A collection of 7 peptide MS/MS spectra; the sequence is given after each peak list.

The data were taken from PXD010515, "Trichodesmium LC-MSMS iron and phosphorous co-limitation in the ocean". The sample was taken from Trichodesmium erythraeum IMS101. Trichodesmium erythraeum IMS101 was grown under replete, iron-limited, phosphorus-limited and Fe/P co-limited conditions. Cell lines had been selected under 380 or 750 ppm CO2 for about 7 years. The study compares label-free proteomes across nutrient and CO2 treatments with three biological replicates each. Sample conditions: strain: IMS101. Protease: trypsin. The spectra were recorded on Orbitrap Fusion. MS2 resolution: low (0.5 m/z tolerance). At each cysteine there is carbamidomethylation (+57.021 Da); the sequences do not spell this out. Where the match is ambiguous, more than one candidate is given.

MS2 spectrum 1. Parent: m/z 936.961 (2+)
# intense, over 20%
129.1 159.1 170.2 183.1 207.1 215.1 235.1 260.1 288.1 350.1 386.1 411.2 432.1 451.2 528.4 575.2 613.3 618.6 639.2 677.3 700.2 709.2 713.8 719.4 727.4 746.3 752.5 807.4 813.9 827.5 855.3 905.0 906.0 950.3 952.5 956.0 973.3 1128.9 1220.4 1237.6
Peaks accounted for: 260.1 y2; 235.1 b2; 350.1 b3; 451.2 b4; 129.1 y1-H2O; 207.1 a2; 159.1 imm. W
Proposed peptide: SFDTWQATNNAITYIK
How sure: very likely, 90%
Next best: none in contention
Elemental formula: C85H125N21O27
Backbone bonds with an ion: 4 of 15
From protein: DUF2079 domain-containing protein (Tery_0415, Q119E6)
Residues: 398-413
Residues the ladder does not order: S1-F2, W5-Y14, I15-K16

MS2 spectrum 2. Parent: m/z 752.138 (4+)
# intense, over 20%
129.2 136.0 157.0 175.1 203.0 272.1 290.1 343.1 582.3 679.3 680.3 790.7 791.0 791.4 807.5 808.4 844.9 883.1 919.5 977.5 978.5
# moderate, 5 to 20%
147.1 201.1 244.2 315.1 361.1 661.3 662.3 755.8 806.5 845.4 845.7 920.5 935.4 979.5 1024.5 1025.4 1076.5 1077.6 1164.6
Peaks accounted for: 147.1 y1; 582.3 y5; 679.3 y6; 807.5 y7; 920.5 y8; 977.5 y9; 1076.5 y10; 844.9 y22^3+; 935.4 y25^3+; 203.0 b2; 290.1 b3; 361.1 b4; 1164.6 b21^2+; 129.2 y1-H2O; 661.3 y6-H2O; 272.1 b3-H2O; 343.1 b4-H2O; 175.1 a2; 790.7 y15^2+ or y21^3+; 791.4 b14-NH3^2+ or b14-H2O^2+; 136.0 imm. Y; 680.3 y6 13C; 808.4 y7 13C; 978.5 y9 13C
Proposed peptide: SDSALYIRPIYFATDESVGLKPANSYK
How sure: very likely, 90%
Next best: none in contention
Elemental formula: C137H209N33O43
Backbone bonds with an ion: 11 of 26
From protein: branched-chain-amino-acid transaminase (Tery_0889, Q117N4)
Residues: 134-160
Residues the ladder does not order: S1-D2, Y6-S17, A23-Y26

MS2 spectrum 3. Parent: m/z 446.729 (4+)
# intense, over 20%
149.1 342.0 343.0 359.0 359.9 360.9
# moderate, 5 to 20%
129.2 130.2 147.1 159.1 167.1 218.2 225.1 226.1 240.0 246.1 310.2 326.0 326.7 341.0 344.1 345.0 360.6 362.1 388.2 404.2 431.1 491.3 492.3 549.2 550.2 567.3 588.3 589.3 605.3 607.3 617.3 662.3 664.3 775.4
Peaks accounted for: 147.1 y1; 218.2 y2; 404.2 y3; 491.3 y4; 246.1 y4^2+; 605.3 y5; 567.3 b5; 588.3 y5-NH3; 549.2 b5-H2O; 550.2 b5-NH3; 159.1 imm. W
Proposed peptide: EKGDHILDGLTNSWAK
How sure: near certain, 99%
Next best: none in contention
Elemental formula: C78H122N22O26
Backbone bonds with an ion: 6 of 15
From protein: Creatininase (Tery_0217, Q119W8)
Residues: 238-253
Residues the ladder does not order: E1-H5, I6-T11

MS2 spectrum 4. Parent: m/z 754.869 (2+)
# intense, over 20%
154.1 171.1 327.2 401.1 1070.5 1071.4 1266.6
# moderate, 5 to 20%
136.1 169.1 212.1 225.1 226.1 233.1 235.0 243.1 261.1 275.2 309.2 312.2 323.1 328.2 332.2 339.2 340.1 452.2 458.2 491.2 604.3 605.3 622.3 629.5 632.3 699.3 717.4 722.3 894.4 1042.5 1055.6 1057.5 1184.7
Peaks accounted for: 1070.5 y9; 1266.6 y11; 243.1 b2; 225.1 b2-H2O; 226.1 b2-NH3; 323.1 b3-NH3; 632.3 b6-H2O; 312.2 a3; 622.3 a6; 136.1 imm. Y; 1071.4 y9 13C
Proposed peptide: QNPVPNAYTFAMR
How sure: very likely, 90%
Next best: none in contention
Elemental formula: C67H101N19O19S
Backbone bonds with an ion: 2 of 12
From protein: Peptidase M48, Ste24p (Tery_1907, Q114B2)
Residues: 91-103
Residues the ladder does not order: Q1-N2, P3-V4, P5-R13

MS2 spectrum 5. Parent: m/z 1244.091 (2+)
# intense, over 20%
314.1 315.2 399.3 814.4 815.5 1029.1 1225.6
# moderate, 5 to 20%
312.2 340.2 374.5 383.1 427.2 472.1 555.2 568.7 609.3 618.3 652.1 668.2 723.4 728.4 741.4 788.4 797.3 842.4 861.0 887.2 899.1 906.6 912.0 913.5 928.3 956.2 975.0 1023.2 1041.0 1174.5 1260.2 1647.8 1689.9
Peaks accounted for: 618.3 y5; 814.4 y7; 913.5 y8; 1647.8 y15; 314.1 b3; 427.2 b4; 555.2 b5; 741.4 b7; 797.3 y7-NH3; 609.3 b6-NH3; 399.3 a4; 723.4 b7-H2O or y13^2+; 815.5 y7 13C
Proposed peptide: SPEIQADVDSQTSSEVPVDENLK
How sure: near certain, 99%
Next best: none in contention
Elemental formula: C103H167N27O44
Backbone bonds with an ion: 8 of 22
From protein: Tetratricopeptide TPR_2 (Tery_3314, Q10ZA6)
Residues the ladder does not order: S1-E3, A6-D7, D9-E15, P17-V18, D19-K23

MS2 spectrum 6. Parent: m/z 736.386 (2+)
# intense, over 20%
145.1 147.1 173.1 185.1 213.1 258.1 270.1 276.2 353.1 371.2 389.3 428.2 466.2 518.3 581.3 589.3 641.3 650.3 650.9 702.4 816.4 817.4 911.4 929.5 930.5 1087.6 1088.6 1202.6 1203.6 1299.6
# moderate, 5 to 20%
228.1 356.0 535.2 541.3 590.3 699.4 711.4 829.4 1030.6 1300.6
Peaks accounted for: 147.1 y1; 276.2 y2; 389.3 y3; 518.3 y4; 589.3 y5; 702.4 y6; 816.4 y7; 929.5 y8; 1030.6 y9; 1087.6 y10; 1202.6 y11; 1299.6 y12; 650.3 y12^2+; 173.1 b2; 270.1 b3; 258.1 y2-H2O; 371.2 y3-H2O; 911.4 y8-H2O; 641.3 y12-H2O^2+; 145.1 a2; 590.3 y5 13C; 817.4 y7 13C; 930.5 y8 13C; 1088.6 y10 13C; 1203.6 y11 13C; 1300.6 y12 13C
Proposed peptide: TAPDGTINLAEIEK
How sure: near certain, 99%
Next best: none in contention
Elemental formula: C63H106N16O24
Backbone bonds with an ion: 12 of 13
From protein: Aminotransferase, class V (Tery_0201, Q119Y4)
Residues: 147-160
Residues the ladder does not order: T1-A2

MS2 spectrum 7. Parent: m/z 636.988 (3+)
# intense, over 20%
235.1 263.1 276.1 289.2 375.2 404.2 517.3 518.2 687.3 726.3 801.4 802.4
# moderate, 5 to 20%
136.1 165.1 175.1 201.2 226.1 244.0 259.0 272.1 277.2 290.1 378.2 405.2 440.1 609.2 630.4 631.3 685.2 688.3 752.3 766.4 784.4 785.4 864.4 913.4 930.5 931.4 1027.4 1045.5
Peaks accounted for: 175.1 y1; 289.2 y2; 404.2 y3; 517.3 y4; 630.4 y5; 687.3 y6; 801.4 y7; 930.5 y8; 276.1 b2; 375.2 b3; 752.3 b6; 272.1 y2-NH3; 784.4 y7-NH3; 913.4 y8-NH3; 259.0 b2-NH3 or y4^2+; 136.1 imm. Y; 405.2 y3 13C; 518.2 y4 13C; 688.3 y6 13C
Proposed peptide: FQVYVDLNENGILDNR
How sure: near certain, 99%
Next best: none in contention
Elemental formula: C84H129N23O28
Backbone bonds with an ion: 11 of 15
From protein: Cna B-type (Tery_3498, Q10YT6)
Residues: 1097-1112
Residues the ladder does not order: F1-Q2, Y4-D6, L7-N8